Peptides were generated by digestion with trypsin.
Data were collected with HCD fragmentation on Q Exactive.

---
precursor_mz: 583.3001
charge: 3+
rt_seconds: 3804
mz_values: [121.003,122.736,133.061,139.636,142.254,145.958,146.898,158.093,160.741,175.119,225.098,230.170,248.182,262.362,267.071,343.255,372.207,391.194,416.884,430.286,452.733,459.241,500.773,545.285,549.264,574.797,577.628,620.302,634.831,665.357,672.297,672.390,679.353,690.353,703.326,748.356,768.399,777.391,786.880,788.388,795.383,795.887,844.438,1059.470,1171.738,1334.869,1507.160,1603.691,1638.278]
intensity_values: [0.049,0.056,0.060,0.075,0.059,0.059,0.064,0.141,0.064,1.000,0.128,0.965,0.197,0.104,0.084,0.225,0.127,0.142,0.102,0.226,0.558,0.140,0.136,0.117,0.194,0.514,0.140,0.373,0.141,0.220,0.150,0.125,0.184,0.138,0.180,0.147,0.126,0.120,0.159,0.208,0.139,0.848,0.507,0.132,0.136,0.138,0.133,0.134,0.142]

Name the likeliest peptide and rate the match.
(+229.16)-LSQNGDRQASASER [very strong]

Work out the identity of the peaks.
158.093 -> y1-NH3+, 175.119 -> y1+, 230.170 -> tag ion, 343.255 -> b1+, 391.194 -> y3+, 430.286 -> b2+, 452.733 -> y8++, 500.773 -> b7++, 549.264 -> y5+, 577.628 -> p-NH3+++, 620.302 -> y6+, 634.831 -> b10-H2O++, 672.390 -> b4+, 679.353 -> b11++, 703.326 -> y13++, 748.356 -> y7+, 844.438 -> b6+

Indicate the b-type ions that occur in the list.
b1, b2, b4, b6, b7 and b11.

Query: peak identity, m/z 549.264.
m/z 549.264 is y5+: the last 5 residues (SASER), charge 1+.

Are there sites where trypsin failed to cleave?
1 skipped, after R7.